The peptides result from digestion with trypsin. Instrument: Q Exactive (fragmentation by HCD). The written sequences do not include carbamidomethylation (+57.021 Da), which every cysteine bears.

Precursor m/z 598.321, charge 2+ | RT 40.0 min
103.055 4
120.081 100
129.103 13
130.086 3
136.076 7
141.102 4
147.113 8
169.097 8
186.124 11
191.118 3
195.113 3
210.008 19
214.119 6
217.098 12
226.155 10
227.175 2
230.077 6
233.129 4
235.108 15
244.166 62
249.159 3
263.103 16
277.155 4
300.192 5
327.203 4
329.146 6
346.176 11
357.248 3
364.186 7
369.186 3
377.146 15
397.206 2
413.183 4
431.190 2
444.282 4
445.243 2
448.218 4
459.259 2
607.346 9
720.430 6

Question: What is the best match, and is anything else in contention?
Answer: FDNVIYSIPK
Probability correct: 0.99

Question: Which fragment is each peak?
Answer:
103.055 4 ?
120.081 100 Imm-F
129.103 13 y1-H2O
130.086 3 y1-NH3
136.076 7 Imm-Y
141.102 4 ?
147.113 8 y1
169.097 8 ?
186.124 11 int NV-CO
191.118 3 ?
195.113 3 ?
210.008 19 ?
214.119 6 int NV
217.098 12 ?
226.155 10 y2-H2O
227.175 2 ?
230.077 6 int DN
233.129 4 ?
235.108 15 a2
244.166 62 y2
249.159 3 int IY-CO
263.103 16 b2
277.155 4 int IY
300.192 5 ?
327.203 4 int NVI
329.146 6 int DNV
346.176 11 int IYS-H2O
357.248 3 y3
364.186 7 int IYS
369.186 3 ?
377.146 15 b3
397.206 2 ?
413.183 4 ?
431.190 2 ?
444.282 4 y4
445.243 2 ?
448.218 4 ?
459.259 2 ?
607.346 9 y5
720.430 6 y6